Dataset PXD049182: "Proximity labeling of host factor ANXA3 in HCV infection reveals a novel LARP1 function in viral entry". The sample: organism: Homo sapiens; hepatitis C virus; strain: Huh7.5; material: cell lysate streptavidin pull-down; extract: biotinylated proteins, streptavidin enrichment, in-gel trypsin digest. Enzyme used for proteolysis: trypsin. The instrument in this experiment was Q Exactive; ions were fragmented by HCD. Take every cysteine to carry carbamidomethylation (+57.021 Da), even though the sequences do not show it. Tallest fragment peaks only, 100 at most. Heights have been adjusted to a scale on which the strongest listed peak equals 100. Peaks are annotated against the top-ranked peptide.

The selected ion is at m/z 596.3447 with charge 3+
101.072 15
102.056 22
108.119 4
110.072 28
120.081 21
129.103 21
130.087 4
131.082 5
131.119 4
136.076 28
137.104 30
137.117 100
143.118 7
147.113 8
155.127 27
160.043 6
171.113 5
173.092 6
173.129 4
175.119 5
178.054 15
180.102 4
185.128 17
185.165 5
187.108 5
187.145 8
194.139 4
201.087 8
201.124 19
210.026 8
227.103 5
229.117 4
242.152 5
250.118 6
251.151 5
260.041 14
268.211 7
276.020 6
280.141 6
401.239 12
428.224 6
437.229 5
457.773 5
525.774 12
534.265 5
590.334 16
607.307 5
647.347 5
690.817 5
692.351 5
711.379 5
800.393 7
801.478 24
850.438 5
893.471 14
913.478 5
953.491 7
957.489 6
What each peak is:
imm. E: 102.056
imm. H: 110.072
y1-H2O: 137.117
y1: 155.127
y2: 268.211
y7²⁺: 401.239
b8-H2O²⁺: 428.224
b8²⁺: 437.229
y8²⁺: 457.773
precursor-H2O³⁺: 590.334
y7: 801.478
Peptide: K(+8.01)AEVEGK(+8.01)DLPEHAVLK(+8.01), 45%
Measured neutral mass: 1786.012 Da